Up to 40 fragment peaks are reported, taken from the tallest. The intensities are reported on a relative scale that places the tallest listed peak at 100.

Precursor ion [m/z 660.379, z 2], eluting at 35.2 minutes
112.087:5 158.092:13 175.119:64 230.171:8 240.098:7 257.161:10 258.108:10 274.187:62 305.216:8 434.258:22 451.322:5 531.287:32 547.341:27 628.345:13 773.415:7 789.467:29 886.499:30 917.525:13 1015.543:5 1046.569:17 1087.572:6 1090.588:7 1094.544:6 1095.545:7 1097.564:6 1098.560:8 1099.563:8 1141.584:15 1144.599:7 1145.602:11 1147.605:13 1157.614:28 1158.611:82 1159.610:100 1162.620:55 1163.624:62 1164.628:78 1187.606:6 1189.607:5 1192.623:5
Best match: (+304.21)-ELLEQEVR - very strong
Modifications: a TMTpro tag on the N-terminus | Chemical formula: C51[13C]7H99N13[15N]2O19 | Calculated monoisotopic mass: 1318.7417 Da | Intensity explained: 38% | Species: Homo sapiens | Measured neutral mass: 1318.743 Da | Residues the ladder does not order: L3-E4
What each peak is: 112.087 (immonium R-NH3); 158.092 (y1-NH3); 175.119 (y1); 257.161 (y2-NH3); 274.187 (y2); 305.216 (tag ion); 434.258 (b1); 531.287 (y4); 547.341 (b2); 773.415 (y6); 789.467 (b4); 886.499 (y7); 917.525 (b5); 1046.569 (b6)

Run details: The sample analysed here came from Homo sapiens. Recorded for this sample: material: cells. The digest was prepared with trypsin. Which fragmentation method? HCD.